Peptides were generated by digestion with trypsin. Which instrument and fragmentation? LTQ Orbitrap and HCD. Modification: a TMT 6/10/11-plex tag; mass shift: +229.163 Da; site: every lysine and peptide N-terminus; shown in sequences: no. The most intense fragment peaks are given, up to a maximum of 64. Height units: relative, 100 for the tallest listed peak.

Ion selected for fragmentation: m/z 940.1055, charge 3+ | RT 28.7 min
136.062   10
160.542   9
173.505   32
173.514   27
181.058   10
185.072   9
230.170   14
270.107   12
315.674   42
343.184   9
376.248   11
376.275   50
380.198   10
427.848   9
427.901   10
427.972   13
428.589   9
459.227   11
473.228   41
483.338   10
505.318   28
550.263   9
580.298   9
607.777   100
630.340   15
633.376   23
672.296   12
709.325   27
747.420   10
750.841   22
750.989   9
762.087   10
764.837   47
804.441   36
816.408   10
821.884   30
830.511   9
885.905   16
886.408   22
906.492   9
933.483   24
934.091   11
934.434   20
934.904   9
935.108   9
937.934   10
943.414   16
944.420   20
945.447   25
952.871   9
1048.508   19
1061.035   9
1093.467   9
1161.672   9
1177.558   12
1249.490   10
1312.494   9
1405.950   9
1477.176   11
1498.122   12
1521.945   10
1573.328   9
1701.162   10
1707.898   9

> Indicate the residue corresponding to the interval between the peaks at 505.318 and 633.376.
A residue mass of 128.059, that of glutamine (Q), matches the observed gap of 128.058.

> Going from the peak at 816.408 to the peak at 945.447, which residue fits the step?
A gap of 129.039 fits glutamate (E), residue mass 129.043.

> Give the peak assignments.
376.28: y1
505.32: y2
633.38: y3
747.42: y4
804.44: y5
933.48: y6
1048.51: y7
1177.56: y8
630.34: b3
315.67: b3(2+)
380.20: b4(2+)
816.41: b5
945.45: b6
473.23: b6(2+)
550.26: b8(2+)
607.78: b9(2+)
672.30: b10(2+)
764.84: b12(2+)
885.91: b14(2+)
943.41: b15(2+)
1093.47: b18(2+)
934.90: b15-NH3(2+)
934.43: precursor-NH3(3+)
270.11: internal PGD
230.17: whole tag
886.41: b14(2+)+i

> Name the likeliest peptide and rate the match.
REDEGEPGDEGQLEDEGNQEK
How sure: 0.99
Other contenders: none found